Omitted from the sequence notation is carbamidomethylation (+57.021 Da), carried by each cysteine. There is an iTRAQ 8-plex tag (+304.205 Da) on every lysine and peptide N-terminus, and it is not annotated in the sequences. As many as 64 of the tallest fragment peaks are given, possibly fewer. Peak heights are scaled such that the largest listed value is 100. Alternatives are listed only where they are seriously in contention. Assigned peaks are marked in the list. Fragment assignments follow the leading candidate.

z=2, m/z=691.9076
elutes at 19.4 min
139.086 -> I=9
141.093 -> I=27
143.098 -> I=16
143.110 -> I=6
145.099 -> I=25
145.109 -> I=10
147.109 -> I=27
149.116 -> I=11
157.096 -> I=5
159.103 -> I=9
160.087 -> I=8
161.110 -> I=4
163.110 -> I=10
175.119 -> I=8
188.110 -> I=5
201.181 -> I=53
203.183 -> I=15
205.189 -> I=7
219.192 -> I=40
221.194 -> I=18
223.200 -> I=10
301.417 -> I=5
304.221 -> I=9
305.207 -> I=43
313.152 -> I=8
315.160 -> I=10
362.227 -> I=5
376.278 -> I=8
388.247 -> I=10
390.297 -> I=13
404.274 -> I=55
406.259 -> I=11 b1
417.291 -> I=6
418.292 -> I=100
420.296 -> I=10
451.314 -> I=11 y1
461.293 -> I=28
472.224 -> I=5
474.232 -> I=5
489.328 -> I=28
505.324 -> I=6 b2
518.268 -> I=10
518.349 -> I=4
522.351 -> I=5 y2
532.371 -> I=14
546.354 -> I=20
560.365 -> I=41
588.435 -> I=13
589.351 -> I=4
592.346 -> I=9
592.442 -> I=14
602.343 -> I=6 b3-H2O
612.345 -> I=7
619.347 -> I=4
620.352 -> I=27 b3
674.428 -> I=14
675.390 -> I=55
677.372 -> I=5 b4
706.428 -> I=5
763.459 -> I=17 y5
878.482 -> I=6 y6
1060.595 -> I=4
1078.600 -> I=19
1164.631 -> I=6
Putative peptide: TVDGPSAK 90%
Elemental formula: C46[13C]14H103N15[15N]2O19
Precursor error: -1.4 ppm
Matched intensity: 9%
Bond coverage: 6 of 7
Order not fixed by the main ion series: P5-S6

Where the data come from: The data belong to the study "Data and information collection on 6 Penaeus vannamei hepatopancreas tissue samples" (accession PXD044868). The origin of the sample is Penaeus vannamei. Sample details: material: hepatopancreas; treatment: white spot syndrome virus infection; time: 12 h post infection. Proteins were cut into peptides with trypsin. The mass spectrometer used for acquisition was Q Exactive HF.